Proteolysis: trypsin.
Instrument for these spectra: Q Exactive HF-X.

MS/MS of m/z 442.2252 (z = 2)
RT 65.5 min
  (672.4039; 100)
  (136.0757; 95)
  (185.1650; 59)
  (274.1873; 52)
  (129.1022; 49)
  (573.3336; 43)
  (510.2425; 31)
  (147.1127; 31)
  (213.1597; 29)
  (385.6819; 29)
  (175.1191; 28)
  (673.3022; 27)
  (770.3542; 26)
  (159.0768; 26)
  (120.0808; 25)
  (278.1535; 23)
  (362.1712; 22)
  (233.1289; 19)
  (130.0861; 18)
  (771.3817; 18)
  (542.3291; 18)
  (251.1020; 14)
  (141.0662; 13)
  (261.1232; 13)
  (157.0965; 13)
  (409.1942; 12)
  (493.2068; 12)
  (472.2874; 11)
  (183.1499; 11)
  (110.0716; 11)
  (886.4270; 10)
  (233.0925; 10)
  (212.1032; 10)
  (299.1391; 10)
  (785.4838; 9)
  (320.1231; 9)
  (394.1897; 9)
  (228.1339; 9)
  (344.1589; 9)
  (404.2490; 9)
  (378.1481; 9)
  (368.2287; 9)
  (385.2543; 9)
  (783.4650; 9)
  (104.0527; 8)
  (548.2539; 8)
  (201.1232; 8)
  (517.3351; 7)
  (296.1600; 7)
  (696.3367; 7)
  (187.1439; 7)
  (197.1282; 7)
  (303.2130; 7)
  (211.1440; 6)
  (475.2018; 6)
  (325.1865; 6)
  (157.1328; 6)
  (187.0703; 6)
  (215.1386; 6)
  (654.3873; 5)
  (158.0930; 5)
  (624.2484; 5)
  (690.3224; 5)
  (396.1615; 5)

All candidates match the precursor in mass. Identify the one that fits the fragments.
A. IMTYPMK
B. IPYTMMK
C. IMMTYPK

Answer: B, IPYTMMK.

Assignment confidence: almost certain, 99%
Fragment ions: 104.0527 [M immonium] | 129.1022 [y1-H2O] | 130.0861 [y1-NH3] | 136.0757 [Y immonium] | 147.1127 [y1] | 183.1499 [a2] | 211.1440 [b2] | 261.1232 [y2-NH3] | 278.1535 [y2] | 344.1589 [internal PYT-H2O] | 362.1712 [internal PYT] | 378.1481 [internal YTM-H2O] | 385.6819 [y6^2] | 396.1615 [internal YTM] | 409.1942 [y3] | 510.2425 [y4] | 624.2484 [internal PYTMM] | 673.3022 [y5] | 770.3542 [y6]